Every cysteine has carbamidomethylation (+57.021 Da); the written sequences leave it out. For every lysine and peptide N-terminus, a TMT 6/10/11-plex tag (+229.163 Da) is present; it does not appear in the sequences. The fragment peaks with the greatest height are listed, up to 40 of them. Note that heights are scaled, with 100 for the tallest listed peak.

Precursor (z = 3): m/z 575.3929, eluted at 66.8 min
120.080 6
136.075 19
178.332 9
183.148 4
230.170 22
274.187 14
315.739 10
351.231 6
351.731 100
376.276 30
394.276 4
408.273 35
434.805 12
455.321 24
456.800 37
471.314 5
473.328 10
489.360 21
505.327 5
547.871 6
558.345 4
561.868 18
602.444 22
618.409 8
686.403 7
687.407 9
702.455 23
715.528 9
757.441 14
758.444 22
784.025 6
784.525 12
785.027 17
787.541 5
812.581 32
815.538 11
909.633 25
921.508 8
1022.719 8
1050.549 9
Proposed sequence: KDLPPLLLK
Chance of being right: 99%
Mods: only the fixed ones; Monoisotopic mass: 1723.1580 Da; Intensity explained: 67%; Bonds covered: 7 of 8; Source protein: RNA cytidine acetyltransferase (NAT10, Q9H0A0); Protein positions: 689-697; Organism: Homo sapiens; Measured neutral mass: 1723.157 Da; Residues the ladder does not order: K1-D2
Explained peaks: {"230.170": "tag ion", "351.731": "b2^2", "376.276": "y1", "408.273": "b3^2", "455.321": "y6^2", "456.800": "b4^2", "489.360": "y2", "505.327": "b5^2", "561.868": "b6^2", "602.444": "y3", "618.409": "b7^2", "702.455": "b2", "715.528": "y4", "787.541": "a3", "812.581": "y5", "815.538": "b3", "909.633": "y6", "1022.719": "y7"}

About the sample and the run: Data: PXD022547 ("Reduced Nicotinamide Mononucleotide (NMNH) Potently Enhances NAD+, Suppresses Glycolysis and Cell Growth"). The material is from Homo sapiens. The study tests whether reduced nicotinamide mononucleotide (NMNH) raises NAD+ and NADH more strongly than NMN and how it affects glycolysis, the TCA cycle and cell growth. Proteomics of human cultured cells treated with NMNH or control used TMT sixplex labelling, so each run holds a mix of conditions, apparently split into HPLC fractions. Recorded for this sample: material: cultured cells. Protease: trypsin. Tandem mass spectra were obtained on Orbitrap Fusion Lumos by means of HCD fragmentation.